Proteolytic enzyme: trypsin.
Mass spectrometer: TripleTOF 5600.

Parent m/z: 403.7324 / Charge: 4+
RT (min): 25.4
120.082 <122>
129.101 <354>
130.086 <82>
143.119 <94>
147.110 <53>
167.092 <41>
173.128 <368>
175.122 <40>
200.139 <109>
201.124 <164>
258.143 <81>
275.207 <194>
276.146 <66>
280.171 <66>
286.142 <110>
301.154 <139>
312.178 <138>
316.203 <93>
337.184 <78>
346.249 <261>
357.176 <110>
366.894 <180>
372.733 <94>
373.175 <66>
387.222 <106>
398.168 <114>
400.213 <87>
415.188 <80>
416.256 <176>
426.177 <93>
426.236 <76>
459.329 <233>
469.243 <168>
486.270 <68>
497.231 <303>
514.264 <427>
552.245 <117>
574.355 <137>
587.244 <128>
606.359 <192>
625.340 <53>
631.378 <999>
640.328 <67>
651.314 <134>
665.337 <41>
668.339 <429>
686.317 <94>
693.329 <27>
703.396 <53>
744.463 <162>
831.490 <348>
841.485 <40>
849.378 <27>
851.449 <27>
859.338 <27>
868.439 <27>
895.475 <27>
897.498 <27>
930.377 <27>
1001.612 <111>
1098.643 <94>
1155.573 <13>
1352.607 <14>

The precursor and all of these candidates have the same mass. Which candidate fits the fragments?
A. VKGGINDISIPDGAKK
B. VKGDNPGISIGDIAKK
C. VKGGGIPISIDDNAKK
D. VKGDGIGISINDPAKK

Best fit: B

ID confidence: almost certain
Peak assignments: 631.378 -> y6+ | 668.339 -> b7+ | 514.264 -> b5+ | 173.128 -> int. IS-CO | 129.101 -> y1-H2O+ | 831.490 -> y8+ | 497.231 -> b5-NH3+ | 346.249 -> y3+ | 459.329 -> y4+ | 275.207 -> y2+ | 366.894 -> y11+++ | 416.256 -> y8++ | 201.124 -> int. IS | 744.463 -> y7+ | 574.355 -> y5+ | 651.314 -> b7-NH3+ | 1001.612 -> y10+ | 286.142 -> int. IGD | 357.176 -> int. GDIA | 200.139 -> int. AK | 372.733 -> y7++ | 1098.643 -> y11+ | 400.213 -> b4+ | 130.086 -> y1-NH3+ | 258.143 -> int. GIS | 486.270 -> a5+ | 373.175 -> int. SIGD | 147.110 -> y1+ | 868.439 -> b9+